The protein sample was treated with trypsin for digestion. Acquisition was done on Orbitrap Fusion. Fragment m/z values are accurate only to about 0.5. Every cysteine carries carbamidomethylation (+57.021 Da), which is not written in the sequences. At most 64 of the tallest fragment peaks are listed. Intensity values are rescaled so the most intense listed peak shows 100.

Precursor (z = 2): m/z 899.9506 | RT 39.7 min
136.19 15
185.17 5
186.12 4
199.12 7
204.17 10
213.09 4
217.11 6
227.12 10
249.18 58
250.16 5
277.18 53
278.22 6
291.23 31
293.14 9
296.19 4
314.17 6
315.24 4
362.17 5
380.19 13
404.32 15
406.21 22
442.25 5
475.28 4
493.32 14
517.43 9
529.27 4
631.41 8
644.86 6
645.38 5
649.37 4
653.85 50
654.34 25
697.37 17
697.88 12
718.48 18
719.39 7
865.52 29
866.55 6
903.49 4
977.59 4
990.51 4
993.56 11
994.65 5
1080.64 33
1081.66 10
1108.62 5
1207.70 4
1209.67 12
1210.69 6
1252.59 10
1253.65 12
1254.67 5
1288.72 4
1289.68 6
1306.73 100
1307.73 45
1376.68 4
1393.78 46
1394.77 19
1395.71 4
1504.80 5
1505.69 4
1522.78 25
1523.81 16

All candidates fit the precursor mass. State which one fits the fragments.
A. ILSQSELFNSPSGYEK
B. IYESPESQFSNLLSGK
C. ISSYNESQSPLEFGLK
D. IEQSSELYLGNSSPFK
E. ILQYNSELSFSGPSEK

Pick B, IYESPESQFSNLLSGK. For the b and y ions, the match counts are 5 for A, 19 for B, 0 for C, 2 for D and 5 for E.

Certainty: confident, 99%
Ion assignments: 136.19: immonium Y; 204.17: y2; 249.18: a2; 277.18: b2; 291.23: y3; 404.32: y4; 406.21: b3; 475.28: b4-H2O; 493.32: b4; 517.43: y5; 631.41: y6; 644.86: y12-H2O^2; 653.85: y12^2; 697.37: y13^2; 718.48: y7; 719.39: b6; 865.52: y8; 866.55: y8 M+1; 993.56: y9; 994.65: y9 M+1; 1080.64: y10; 1081.66: y10 M+1; 1209.67: y11; 1210.69: y11 M+1; 1288.72: y12-H2O; 1289.68: y12-NH3; 1306.73: y12; 1307.73: y12 M+1; 1376.68: y13-NH3; 1393.78: y13; 1394.77: y13 M+1; 1395.71: b12; 1504.80: y14-H2O; 1522.78: y14; 1523.81: y14 M+1